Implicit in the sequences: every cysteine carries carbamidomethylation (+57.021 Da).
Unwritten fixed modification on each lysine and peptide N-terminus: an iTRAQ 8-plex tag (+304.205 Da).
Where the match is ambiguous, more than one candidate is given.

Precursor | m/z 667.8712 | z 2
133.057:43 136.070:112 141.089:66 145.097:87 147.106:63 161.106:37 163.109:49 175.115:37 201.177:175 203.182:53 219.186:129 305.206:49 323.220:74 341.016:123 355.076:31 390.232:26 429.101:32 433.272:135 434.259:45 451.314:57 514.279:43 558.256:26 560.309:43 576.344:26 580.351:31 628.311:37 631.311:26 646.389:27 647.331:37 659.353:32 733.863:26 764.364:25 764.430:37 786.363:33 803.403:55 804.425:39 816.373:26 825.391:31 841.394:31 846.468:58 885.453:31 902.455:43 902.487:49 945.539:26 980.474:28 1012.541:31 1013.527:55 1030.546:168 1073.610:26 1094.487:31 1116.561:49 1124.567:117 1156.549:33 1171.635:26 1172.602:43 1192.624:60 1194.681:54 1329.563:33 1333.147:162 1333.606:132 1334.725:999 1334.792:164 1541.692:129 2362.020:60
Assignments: y5 = 560.309, y7 +NE = 803.403, y8 +V = 902.455, b1 +Q = 433.272, b3 +VN = 646.389, b5 +EA = 846.468, b6 +V = 945.539, b7 +Q = 1073.610, y7-17 = 786.363, y8-17 = 885.453, prec-17^2 = 659.353
Peptide: QVNEAVQSR
How sure: 0.90
Calculated mass: 1333.7257 Da; Precursor mass error: +1.6 ppm; Cleavages seen: 7 of 8; Measured neutral mass: 1333.728 Da; Residues the ladder does not order: S8-R9

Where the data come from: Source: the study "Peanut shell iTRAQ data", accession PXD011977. Sampled organism(s): Arachis hypogaea. Sample details: run type: fraction series; material: shell; extract: high-pH reversed-phase peptide fraction; itraq channels: mixed treatment conditions. Proteolysis was carried out with trypsin. Tandem mass spectra were obtained on TripleTOF 5600.